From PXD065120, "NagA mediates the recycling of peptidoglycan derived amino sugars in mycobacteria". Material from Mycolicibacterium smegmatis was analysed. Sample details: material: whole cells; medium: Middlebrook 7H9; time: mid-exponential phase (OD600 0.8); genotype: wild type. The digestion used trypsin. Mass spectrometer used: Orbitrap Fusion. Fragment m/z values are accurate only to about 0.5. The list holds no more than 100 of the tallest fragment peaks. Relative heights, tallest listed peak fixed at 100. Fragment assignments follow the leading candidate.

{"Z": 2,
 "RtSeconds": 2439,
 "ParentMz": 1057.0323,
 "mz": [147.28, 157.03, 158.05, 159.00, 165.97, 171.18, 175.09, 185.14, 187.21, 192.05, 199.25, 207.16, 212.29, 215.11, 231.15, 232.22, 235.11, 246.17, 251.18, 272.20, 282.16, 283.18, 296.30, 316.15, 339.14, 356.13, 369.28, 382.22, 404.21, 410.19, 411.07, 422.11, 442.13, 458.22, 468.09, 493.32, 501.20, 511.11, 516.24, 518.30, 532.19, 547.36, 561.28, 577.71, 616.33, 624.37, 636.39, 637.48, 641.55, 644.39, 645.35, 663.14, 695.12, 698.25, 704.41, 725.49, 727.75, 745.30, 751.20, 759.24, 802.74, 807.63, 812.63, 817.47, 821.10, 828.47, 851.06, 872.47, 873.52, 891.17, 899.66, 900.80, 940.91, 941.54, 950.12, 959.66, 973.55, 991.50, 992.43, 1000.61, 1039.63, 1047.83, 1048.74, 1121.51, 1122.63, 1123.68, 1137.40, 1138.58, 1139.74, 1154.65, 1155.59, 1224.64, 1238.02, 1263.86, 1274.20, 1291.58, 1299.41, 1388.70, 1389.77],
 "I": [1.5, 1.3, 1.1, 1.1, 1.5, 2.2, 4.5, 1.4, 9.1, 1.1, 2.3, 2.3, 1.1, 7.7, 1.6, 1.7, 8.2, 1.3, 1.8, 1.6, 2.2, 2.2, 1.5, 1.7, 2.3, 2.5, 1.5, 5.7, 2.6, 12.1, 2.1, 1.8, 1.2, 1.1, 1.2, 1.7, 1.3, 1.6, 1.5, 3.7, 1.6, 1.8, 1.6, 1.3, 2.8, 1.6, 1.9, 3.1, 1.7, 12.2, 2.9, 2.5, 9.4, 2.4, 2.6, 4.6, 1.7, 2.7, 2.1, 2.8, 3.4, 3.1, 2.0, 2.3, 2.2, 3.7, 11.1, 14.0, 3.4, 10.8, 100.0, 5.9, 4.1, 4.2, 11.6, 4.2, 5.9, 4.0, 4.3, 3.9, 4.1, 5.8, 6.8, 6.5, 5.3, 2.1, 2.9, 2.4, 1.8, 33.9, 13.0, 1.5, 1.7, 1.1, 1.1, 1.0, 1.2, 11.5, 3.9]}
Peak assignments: 175.09 (y1); 187.21 (a2); 215.11 (b2); 404.21 (y3); 518.30 (y4); 695.12 (y12²⁺); 704.41 (y5); 725.49 (b8); 851.06 (y16²⁺); 872.47 (y7); 873.52 (y7 iso1); 899.66 (y17²⁺); 941.54 (b10-H2O); 950.12 (y18²⁺); 959.66 (b10); 1000.61 (y8); 1154.65 (y10); 1155.59 (y10 iso1); 1388.70 (y12); 1389.77 (y12 iso1)
Proposed sequence: TITPPSGAPHPGQPAWNTQR
P(correct): 99%
Next best: none
Theoretical neutral mass: 2112.0501 Da | Error: -0.0 ppm | Intensity explained: 54% | Cleavages seen: 11 of 19 | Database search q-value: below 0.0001 | Source protein: 2-isopropylmalate synthase (leuA, I7GGA0) | Residues: 16-35 | Protein's organism: Mycolicibacterium smegmatis | Precursor neutral mass: 2112.050 Da